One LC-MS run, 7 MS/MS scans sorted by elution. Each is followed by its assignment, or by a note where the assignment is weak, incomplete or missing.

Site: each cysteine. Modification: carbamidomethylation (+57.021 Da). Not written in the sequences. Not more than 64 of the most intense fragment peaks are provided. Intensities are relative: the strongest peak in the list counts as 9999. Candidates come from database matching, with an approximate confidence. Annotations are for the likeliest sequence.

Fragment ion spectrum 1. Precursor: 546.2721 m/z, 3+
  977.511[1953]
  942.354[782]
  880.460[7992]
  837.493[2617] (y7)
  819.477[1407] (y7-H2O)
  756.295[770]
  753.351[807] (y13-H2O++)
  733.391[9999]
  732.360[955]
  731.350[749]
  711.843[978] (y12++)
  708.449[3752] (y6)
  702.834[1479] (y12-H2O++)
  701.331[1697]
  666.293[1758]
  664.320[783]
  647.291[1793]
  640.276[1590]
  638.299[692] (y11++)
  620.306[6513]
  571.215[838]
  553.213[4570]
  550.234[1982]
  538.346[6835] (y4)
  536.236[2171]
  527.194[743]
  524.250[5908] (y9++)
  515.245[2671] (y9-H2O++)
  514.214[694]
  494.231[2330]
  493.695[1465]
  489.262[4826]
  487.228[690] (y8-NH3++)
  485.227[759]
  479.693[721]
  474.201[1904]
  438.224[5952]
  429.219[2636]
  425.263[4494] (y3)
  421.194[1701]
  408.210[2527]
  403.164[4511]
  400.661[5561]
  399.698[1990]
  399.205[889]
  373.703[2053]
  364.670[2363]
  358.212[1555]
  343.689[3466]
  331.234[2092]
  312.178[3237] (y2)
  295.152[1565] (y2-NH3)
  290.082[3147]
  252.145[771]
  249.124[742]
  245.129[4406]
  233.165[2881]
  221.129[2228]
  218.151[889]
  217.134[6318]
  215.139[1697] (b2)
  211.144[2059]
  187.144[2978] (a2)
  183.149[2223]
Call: ITFIDGDEGILLHR with a calcium ion in place of two protons (+37.947 Da); the site is not settled, 90%

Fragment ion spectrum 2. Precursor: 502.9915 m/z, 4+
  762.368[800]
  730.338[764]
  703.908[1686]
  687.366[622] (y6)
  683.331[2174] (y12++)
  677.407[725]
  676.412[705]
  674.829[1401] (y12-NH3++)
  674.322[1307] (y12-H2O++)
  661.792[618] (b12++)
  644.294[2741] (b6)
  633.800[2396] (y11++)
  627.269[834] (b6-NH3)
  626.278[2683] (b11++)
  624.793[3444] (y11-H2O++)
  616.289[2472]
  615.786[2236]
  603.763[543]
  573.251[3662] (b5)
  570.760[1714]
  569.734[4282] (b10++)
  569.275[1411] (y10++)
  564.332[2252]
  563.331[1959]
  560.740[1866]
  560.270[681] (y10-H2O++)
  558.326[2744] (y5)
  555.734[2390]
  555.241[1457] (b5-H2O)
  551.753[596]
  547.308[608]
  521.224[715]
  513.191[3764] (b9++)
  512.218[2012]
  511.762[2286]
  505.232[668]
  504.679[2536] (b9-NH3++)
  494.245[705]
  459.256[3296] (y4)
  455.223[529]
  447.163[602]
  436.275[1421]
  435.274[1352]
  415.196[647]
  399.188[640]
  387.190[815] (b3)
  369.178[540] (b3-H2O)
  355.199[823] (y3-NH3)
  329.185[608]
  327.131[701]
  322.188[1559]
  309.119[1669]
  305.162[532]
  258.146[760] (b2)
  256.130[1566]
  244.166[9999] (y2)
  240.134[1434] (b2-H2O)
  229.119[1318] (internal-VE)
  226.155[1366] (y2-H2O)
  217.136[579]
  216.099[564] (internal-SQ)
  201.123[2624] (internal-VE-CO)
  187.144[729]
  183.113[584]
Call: KEEDAAVEDLLAEVSQPK and a calcium ion in place of two protons (+37.947 Da), position not fixed by the fragments, 90%

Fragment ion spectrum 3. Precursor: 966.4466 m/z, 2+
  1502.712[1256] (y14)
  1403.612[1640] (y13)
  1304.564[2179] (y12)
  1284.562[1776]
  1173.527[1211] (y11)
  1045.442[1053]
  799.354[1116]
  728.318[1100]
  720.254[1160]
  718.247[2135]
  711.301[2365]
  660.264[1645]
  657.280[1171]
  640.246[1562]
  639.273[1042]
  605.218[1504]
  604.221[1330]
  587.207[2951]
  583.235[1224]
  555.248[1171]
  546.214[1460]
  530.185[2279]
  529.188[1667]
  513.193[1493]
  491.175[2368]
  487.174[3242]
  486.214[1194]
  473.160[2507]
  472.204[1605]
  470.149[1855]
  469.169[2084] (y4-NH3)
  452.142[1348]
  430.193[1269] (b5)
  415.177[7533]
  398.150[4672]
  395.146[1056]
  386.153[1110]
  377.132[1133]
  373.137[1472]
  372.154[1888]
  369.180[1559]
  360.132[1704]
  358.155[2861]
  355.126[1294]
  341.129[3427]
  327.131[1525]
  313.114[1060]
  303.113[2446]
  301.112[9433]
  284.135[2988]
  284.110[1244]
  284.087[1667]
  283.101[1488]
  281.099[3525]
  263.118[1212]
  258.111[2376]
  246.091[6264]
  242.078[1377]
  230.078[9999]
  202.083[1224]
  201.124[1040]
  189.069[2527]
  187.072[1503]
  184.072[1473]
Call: DSVGAVVMGPYADLAEGMK with a sodium ion in place of a proton (+21.982 Da) (unlocalised), 40%; alternatively another sequence or form, 60%

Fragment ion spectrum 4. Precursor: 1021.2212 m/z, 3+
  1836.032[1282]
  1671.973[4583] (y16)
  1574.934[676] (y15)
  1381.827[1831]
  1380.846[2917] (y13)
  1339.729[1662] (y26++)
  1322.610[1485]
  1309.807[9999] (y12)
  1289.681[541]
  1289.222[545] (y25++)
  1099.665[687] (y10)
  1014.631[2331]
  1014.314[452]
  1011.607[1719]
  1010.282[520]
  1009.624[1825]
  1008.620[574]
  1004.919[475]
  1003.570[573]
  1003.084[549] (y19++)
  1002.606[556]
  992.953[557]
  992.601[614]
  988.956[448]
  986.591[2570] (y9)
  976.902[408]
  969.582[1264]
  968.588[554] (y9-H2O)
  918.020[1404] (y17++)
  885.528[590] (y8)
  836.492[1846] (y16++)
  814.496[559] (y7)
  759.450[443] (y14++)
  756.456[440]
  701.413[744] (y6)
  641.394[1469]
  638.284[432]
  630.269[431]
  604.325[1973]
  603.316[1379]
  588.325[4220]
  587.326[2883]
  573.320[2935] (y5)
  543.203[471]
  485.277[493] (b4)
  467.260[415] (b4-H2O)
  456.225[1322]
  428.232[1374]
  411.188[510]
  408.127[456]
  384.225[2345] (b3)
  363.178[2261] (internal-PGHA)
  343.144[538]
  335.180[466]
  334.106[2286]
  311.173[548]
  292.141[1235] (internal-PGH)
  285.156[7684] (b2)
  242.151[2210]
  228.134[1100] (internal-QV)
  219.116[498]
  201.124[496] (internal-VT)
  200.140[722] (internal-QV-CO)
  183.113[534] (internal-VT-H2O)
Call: [+43.0058]-IQVTGSEGELGIYPGHAPLLTAIKPGMIR, 85%; alternatively another sequence or form, 15%
Molecular formula: C137H225N37O40S | Calculated monoisotopic mass: 3060.6430 Da | Residues the ladder does not order: I1-Q2, G5-L10, G11-I12, P18-L19, P25-R29

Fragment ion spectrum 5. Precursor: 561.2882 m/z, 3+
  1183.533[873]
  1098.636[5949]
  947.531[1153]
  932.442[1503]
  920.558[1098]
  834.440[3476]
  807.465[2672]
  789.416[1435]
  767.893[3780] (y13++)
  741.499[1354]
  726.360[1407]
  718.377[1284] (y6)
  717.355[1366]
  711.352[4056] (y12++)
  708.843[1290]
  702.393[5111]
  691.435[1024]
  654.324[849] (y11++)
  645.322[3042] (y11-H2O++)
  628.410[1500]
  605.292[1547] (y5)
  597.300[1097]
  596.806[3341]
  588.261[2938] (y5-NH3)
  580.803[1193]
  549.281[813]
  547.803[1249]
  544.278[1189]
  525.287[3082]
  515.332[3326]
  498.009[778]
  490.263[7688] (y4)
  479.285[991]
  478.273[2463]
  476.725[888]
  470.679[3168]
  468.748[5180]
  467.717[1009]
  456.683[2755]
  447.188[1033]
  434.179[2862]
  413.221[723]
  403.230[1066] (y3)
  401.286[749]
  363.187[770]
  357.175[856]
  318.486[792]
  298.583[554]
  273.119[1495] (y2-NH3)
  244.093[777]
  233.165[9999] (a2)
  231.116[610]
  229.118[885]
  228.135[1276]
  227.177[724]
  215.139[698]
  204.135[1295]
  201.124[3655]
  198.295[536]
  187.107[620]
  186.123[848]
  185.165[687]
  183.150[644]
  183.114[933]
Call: FINELLPVIDSLDR with a calcium ion in place of two protons (+37.947 Da) (unlocalised), 90%

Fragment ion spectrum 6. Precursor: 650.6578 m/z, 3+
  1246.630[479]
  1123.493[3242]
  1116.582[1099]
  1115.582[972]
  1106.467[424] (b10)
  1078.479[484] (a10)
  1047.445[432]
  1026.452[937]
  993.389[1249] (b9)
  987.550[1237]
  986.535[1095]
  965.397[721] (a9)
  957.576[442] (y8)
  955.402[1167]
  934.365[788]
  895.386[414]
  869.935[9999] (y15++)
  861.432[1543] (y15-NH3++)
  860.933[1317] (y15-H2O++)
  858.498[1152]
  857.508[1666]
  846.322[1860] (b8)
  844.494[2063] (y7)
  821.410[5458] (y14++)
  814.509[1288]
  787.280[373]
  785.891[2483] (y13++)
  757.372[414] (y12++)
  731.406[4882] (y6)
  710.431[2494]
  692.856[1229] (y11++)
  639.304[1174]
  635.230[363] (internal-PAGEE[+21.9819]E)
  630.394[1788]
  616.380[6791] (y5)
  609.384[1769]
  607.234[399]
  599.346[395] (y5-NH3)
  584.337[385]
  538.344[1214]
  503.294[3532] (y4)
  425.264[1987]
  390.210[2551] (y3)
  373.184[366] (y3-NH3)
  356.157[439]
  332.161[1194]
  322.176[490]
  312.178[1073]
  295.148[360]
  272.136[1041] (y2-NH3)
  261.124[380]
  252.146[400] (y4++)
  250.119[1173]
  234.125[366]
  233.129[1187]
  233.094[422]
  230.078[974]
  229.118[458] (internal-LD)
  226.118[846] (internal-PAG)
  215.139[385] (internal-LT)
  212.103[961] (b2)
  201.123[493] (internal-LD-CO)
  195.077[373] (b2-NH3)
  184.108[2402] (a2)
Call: NPPAGEEEFLLDLLTNR with a sodium ion in place of a proton (+21.982 Da) (unlocalised), 90%

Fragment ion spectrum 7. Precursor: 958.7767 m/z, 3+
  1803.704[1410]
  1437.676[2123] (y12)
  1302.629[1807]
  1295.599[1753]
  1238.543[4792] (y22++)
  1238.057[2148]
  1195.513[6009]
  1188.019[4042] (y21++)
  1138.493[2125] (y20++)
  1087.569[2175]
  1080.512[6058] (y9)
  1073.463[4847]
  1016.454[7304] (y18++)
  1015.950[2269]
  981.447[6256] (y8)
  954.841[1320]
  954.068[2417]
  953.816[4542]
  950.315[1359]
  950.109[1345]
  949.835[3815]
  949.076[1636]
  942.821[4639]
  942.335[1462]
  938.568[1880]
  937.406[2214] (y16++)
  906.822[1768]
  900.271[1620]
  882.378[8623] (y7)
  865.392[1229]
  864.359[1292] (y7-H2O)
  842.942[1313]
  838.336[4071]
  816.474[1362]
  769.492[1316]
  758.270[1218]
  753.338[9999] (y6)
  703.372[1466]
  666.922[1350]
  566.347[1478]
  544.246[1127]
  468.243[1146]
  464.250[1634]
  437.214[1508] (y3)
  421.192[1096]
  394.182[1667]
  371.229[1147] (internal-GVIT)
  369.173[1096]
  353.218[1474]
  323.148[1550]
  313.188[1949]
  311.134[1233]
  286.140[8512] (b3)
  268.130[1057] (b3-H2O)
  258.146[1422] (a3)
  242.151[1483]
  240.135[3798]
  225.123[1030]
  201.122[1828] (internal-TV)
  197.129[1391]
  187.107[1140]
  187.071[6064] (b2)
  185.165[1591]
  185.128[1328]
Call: EGVITVEDGTGLEDELDVVEGMQFDR with a sodium ion in place of a proton (+21.982 Da); the site is not settled, 90%

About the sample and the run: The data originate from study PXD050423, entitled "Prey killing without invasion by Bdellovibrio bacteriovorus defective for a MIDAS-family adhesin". Proteomics of empty E. coli prey bdelloplasts left after predation by a Bdellovibrio bacteriovorus mutant lacking the MIDAS adhesin gene bd0875. The aim was to show that predator proteins secreted during failed invasion remain in the dead prey. A single enriched sample was analysed. Protease: trypsin. Measured on Q Exactive (HCD).